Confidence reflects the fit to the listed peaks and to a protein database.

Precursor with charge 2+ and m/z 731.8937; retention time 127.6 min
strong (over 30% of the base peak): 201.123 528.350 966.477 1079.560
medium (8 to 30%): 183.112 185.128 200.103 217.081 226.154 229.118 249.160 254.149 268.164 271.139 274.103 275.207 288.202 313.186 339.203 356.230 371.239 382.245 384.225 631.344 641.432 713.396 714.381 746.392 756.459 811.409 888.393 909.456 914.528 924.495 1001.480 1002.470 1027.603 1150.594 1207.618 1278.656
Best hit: ALAGALGYNFNPVR
Est. probability: 99%
Share of listed intensity explained: 44%; Bond coverage: 8 of 13; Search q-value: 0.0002; Peptide ends: one end was not made by the enzyme; Residues whose order the peaks leave open: A1-L2, N9-N11, P12-R14
Peaks accounted for: 185.128 -> b2 | 200.103 -> AGA internal | 313.186 -> b4 | 356.230 -> a5 | 371.239 -> y3 | 384.225 -> b5 | 746.392 -> y6 | 909.456 -> y7 | 966.477 -> y8 | 1079.560 -> y9 | 1150.594 -> y10 | 1207.618 -> y11 | 1278.656 -> y12

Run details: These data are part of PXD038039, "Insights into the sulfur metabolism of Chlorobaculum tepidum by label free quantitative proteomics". The material is from Chlorobaculum tepidum TLS. Sample conditions: material: whole cell lysate; time: 40 hours post incubation. Protein digestion was performed with trypsin. Tandem mass spectra were obtained by HCD.